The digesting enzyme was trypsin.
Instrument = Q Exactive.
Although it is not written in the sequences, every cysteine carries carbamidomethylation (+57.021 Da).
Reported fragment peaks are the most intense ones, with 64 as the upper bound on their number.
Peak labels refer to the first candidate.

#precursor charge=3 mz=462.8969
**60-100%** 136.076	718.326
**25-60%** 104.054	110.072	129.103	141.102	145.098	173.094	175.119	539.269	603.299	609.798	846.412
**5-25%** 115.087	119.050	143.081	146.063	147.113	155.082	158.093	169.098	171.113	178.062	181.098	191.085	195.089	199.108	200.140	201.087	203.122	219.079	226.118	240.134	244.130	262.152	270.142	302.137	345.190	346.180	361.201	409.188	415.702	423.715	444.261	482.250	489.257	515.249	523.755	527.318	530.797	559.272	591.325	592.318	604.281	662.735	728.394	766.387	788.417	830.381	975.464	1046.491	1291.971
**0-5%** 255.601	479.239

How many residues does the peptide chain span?
Its length is 12 residues.

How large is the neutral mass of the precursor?
Multiplying (m/z − 1.00728) by 3 gives a neutral mass of 1385.669 Da.

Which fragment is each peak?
[(141.102, "a(2)+"), (158.093, "y(1)-NH3+"), (169.098, "b(2)+"), (175.119, "y(1)+"), (226.118, "internal-TAA-H2O"), (244.130, "internal-TAA"), (270.142, "b(3)+"), (361.201, "y(2)+"), (423.715, "y(6)++"), (489.257, "y(3)+"), (523.755, "y(8)++"), (559.272, "y(9)++"), (603.299, "y(4)+"), (609.798, "y(10)++"), (718.326, "y(5)+"), (975.464, "y(7)+"), (1046.491, "y(8)+")]

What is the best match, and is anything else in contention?
APTAAEKDNQWR 0.99

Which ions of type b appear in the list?
b2 and b3.